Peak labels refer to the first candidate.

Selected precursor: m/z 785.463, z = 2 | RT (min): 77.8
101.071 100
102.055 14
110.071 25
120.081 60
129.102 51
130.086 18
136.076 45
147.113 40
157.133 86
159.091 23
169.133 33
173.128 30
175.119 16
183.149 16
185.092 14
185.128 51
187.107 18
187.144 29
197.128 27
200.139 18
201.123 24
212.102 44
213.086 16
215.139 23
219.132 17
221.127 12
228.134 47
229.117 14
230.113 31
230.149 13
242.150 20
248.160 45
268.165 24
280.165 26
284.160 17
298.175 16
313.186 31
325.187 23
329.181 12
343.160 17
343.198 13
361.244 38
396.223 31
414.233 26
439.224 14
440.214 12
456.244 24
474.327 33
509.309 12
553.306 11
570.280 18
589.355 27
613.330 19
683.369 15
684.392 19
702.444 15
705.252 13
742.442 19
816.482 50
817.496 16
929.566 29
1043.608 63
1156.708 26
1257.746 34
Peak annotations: {"Imm-Q": 101.071, "y1-H2O": 129.102, "y1-NH3": 130.086, "y1": 147.113, "a2": 157.133, "b2": 185.128, "y2-H2O": 230.149, "y2": 248.160, "b3": 313.186, "int LQT-H2O": 325.187, "int TLN": 329.181, "int NLD": 343.160, "int LQT": 343.198, "y3": 361.244, "b4-H2O": 396.223, "b4": 414.233, "int INLD": 456.244, "y4": 474.327, "b5-H2O": 509.309, "y5": 589.355, "y12-H2O++": 684.392, "y6": 702.444, "y7": 816.482, "y8": 929.566, "y9": 1043.608, "y11": 1257.746}
Proposed peptide: ALQTLNINLDILTK, probability 99%
Matched intensity: 51%
Bond coverage: 12 of 13
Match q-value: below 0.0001
Protein match: Transcription elongation factor S-II (TfIIS, P20232)
Protein positions: 33-46
Species: Drosophila melanogaster
Precursor neutral mass: 1568.911 Da

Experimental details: Material from Drosophila melanogaster was analysed. Digestion of the proteins employed trypsin. How were the spectra acquired? On Q Exactive, using HCD.